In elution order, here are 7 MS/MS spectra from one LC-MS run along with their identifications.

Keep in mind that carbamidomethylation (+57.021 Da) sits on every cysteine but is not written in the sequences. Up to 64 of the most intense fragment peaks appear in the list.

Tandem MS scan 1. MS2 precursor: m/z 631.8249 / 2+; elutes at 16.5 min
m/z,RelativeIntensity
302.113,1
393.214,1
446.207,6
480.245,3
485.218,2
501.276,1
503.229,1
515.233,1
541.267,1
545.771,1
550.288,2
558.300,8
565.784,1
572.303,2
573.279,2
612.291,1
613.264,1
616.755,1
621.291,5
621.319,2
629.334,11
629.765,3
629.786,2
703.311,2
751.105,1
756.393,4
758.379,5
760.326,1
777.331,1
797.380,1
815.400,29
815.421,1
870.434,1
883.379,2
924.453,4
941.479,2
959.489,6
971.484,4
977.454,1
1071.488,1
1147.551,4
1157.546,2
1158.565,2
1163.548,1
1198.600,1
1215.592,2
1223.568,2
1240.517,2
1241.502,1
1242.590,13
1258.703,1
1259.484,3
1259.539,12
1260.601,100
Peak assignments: 572.303 is y5+, 756.393 is y7+ +PS, 870.434 is y8+ +N, 971.484 is y9+ +T, 550.288 is y10++ +K, 393.214 is b3+ +YKT
Plausible peptides:
1. YKTNPSPAEQK: probable
Molecular formula: C55H87N15O19 | Calculated mass: 1261.6303 Da | Protein: Peptidase M61 (D1632_12180, A0A3M7LA91) | Protein's organism: Chryseobacterium nematophagum | Observed mass: 1261.635 Da

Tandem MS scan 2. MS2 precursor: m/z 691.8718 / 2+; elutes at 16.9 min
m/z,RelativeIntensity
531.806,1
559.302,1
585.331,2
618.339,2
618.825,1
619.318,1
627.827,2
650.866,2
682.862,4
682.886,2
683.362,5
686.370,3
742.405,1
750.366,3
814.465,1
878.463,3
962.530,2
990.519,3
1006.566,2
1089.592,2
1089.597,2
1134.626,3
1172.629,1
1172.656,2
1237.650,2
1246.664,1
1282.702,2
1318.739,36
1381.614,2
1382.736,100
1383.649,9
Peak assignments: 750.366 is y6+, 878.463 is y7+ +K, 1006.566 is y8+ +K, 1134.626 is y9+ +Q, 618.339 is y10++ +T, 990.519 is b8+, 1089.592 is b9+ +V, 618.825 is b10++ +M(ox), 686.370 is y6-CH4SO+, 814.465 is y7-CH4SO+, 559.302 is y9-NH3++, 1172.629 is b10-CH4SO+, 962.530 is a8+, 682.862 is prec-H2O++, 683.362 is prec-NH3++, 1382.736 is prec+
Plausible peptides:
1. FTQKKEEVVM(ox)K: probable
Molecular formula: C61H103N15O19S | Calculated mass: 1381.7275 Da | Protein: Superoxide dismutase family protein (D1631_03185, A0A3M7TDQ3) | Protein's organism: Chryseobacterium nematophagum | Observed mass: 1381.729 Da

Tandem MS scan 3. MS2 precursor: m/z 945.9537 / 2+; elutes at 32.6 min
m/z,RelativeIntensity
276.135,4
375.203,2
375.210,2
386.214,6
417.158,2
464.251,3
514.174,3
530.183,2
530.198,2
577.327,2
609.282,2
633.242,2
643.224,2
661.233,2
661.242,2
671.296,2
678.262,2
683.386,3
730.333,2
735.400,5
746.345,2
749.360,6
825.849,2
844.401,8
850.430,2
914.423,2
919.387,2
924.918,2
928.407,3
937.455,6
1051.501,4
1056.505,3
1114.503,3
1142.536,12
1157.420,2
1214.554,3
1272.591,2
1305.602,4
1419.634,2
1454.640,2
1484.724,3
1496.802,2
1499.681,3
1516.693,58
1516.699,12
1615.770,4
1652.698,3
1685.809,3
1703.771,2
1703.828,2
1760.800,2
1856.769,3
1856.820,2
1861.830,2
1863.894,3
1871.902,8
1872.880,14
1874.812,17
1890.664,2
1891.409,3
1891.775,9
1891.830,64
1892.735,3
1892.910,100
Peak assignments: 1142.536 is y10+, 1305.602 is y11+ +Y, 1419.634 is y12+ +N, 1516.693 is y13+ +P, 276.135 is b3+ +GFA, 375.203 is b4+ +V, 749.360 is b7+ +PNY, 730.333 is y6-H2O+, 1499.681 is y13-NH3+
Plausible peptides:
1. GFAVPNYPAEPKNDDEK: probable
Molecular formula: C84H123N21O29 | Calculated mass: 1889.8796 Da | Observed mass: 1889.893 Da
Likely co-fragmented peptide: MGGGNNFYNSDGTLTSTR (2+, m/z 946.42): 417.158 is b5+, 464.251 is y4+, 577.327 is y5+, 735.400 is y7+, 850.430 is y8+, 937.455 is y9+, 1051.501 is y10+, 1703.771 is y16+

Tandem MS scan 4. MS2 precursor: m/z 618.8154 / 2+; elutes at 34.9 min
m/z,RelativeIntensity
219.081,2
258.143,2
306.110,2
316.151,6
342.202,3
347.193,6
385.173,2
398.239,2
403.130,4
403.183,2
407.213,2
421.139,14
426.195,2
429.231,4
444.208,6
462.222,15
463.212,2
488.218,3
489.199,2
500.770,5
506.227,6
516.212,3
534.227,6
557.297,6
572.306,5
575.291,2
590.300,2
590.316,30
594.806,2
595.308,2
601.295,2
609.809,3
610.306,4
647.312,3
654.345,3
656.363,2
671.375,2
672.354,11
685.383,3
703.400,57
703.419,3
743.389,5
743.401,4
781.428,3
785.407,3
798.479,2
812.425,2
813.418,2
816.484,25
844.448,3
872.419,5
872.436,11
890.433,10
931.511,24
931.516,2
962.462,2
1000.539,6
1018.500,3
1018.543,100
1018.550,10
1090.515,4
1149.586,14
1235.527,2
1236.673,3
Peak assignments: 347.193 is y3+ +AEK, 462.222 is y4+ +D, 590.316 is y5+ +K, 703.400 is y6+ +L, 816.484 is y7+ +I, 931.511 is y8+ +D, 1018.543 is y9+ +S, 1149.586 is y10+ +M, 575.291 is y10++, 219.081 is b2+ +SM, 306.110 is b3+ +S, 421.139 is b4+ +D, 534.227 is b5+ +I, 647.312 is b6+ +L, 890.433 is b8+ +KD, 1090.515 is b10+ +AE, 258.143 is y2-H2O+, 444.208 is y4-H2O+, 572.306 is y5-H2O+, 685.383 is y6-H2O+, 798.479 is y7-H2O+, 1000.539 is y9-H2O+, 500.770 is y9-H2O++, 403.130 is b4-H2O+, 516.212 is b5-H2O+, 872.419 is b8-H2O+, 506.227 is a5+, 609.809 is prec-H2O++, 316.151 is int SDI, 342.202 is int DIL, 610.306 is prec-H2O++ 13C
Plausible peptides:
1. SMSDILKDAEK: confident
Molecular formula: C51H89N13O20S | Calculated mass: 1235.6068 Da | Observed mass: 1235.616 Da

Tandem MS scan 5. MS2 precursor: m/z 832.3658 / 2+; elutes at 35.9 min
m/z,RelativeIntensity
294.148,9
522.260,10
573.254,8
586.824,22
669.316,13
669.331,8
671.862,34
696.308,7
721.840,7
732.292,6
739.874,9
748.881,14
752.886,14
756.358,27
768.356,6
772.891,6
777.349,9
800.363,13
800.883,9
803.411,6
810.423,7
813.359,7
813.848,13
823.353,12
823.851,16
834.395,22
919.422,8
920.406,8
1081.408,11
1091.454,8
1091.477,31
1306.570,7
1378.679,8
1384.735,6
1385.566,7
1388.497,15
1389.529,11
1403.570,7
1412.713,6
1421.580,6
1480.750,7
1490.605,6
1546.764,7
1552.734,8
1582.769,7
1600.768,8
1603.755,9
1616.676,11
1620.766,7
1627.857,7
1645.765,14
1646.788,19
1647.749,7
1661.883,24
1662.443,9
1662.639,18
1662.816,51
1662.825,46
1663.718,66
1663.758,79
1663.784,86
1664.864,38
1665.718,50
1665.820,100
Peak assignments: 294.148 is y2+ +M(ox)K, 522.260 is y4+ +DL, 669.331 is y5+ +F, 756.358 is y6+ +S, 919.422 is y7+ +Y, 1091.477 is y9+ +GD, 1306.570 is y11+ +SQ, 1421.580 is y12+ +D, 573.254 is b5+, 1403.570 is y12-H2O+, 800.363 is prec-CH4SO++, 823.353 is prec-H2O++, 823.851 is prec-NH3++, 1663.718 is prec+
Plausible peptides:
1. IEDSQGDYSFDLM(ox)K: probable
Molecular formula: C71H106N16O28S | Calculated mass: 1662.7083 Da | Observed mass: 1662.717 Da

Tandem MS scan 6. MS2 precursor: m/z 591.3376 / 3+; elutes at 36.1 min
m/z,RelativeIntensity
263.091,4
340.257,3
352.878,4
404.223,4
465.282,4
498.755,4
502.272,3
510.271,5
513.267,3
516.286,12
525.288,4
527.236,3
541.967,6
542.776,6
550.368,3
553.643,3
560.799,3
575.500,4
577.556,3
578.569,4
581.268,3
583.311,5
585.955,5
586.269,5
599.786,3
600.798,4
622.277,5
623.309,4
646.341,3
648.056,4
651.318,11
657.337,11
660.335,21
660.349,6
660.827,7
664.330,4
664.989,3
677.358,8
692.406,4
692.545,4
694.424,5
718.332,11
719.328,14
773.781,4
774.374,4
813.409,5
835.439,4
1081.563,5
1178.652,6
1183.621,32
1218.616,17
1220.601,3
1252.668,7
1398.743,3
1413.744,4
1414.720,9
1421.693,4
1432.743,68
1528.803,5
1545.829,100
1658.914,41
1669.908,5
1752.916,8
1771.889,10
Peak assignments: 1081.563 is y9+, 1218.616 is y10+ +H, 660.335 is y11++ +T, 1432.743 is y12+ +I, 1545.829 is y13+ +I, 1658.914 is y14+ +L, 553.643 is y14+++, 340.257 is b3+ +ILI, 1414.720 is y12-H2O+, 1528.803 is y13-NH3+, 465.282 is int IITH
Plausible peptides:
1. ILIITHTKDNFSIEK: probable
Molecular formula: C81H134N20O24 | Calculated mass: 1770.9880 Da | Observed mass: 1770.991 Da

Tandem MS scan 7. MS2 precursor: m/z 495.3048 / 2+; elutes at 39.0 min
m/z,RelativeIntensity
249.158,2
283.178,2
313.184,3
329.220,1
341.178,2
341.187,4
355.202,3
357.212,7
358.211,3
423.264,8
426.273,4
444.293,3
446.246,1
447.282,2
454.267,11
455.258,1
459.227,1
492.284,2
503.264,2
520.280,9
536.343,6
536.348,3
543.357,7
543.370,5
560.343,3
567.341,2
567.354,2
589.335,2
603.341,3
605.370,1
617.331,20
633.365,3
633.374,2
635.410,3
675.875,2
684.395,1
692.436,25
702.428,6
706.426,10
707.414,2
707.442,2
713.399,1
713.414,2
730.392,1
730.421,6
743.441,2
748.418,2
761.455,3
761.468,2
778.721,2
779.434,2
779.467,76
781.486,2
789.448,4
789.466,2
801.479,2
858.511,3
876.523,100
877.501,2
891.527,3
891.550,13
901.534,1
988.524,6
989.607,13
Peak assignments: 423.264 is y3+ +YIK, 536.343 is y4+ +I, 635.410 is y5+ +V, 692.436 is y6+ +G, 779.467 is y7+ +S, 876.523 is y8+ +P, 355.202 is b4+, 454.267 is b5+ +V, 567.354 is b6+ +I, 730.421 is b7+ +Y, 761.455 is y7-H2O+, 858.511 is y8-H2O+, 426.273 is a5+, 989.607 is prec+, 357.212 is int SGVI, 617.331 is int PSGVIY
Plausible peptides:
1. LPSGVIYIK: confident
Molecular formula: C48H80N10O12 | Calculated mass: 988.5957 Da | Observed mass: 988.595 Da

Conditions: This sample is of Chryseobacterium nematophagum origin. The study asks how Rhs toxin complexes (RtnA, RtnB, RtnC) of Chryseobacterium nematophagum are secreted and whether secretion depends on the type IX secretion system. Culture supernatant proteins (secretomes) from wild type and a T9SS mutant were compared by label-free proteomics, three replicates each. Recorded for this sample: material: culture supernatant (secreted proteins); time: overnight culture; extract: TCA precipitation. The sample was digested using trypsin. The instrument was timsTOF HT.